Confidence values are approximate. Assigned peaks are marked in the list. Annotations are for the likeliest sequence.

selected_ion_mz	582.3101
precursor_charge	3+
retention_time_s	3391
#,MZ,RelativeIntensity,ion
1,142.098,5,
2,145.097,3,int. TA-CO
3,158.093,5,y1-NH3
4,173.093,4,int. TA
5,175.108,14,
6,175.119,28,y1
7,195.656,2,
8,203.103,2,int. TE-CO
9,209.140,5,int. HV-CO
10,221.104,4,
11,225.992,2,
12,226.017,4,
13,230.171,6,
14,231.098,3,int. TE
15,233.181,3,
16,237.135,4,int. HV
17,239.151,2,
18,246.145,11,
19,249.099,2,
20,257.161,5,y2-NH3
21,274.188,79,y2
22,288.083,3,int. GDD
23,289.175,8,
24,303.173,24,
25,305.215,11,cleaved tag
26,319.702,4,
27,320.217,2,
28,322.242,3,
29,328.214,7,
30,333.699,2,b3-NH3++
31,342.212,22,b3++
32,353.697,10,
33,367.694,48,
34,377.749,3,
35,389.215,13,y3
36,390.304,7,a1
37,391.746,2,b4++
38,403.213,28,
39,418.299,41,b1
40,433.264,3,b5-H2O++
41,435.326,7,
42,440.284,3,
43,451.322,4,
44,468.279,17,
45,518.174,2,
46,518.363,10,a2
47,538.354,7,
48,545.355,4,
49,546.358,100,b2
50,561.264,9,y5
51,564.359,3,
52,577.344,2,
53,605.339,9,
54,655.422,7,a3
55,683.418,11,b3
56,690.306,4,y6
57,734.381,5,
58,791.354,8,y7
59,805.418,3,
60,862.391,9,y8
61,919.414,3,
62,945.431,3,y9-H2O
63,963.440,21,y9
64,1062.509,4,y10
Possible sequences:
#1 [TMTpro]-LQHVTATEGDDVR | near certain, 99%
PTMs: a TMTpro tag on the N-terminus; Chemical formula: C67[13C]7H122N20[15N]2O26; Monoisotopic mass: 1743.9076 Da; Share of listed intensity explained: 62%; Bonds covered: 11 of 12; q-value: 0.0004; From protein: Leucine rich repeat and Ig domain containing 3 (Lingo3, A0ABK0LAU1); Residues: 643-655; Neutral mass: 1743.908 Da; Order not shown by the fragments: G9-D10

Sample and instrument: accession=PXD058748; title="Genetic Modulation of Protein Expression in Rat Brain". The analysed material came from Rattus norvegicus. Experimental condition: material: whole brain. Digestion: trypsin. Instrument: Orbitrap Fusion, HCD.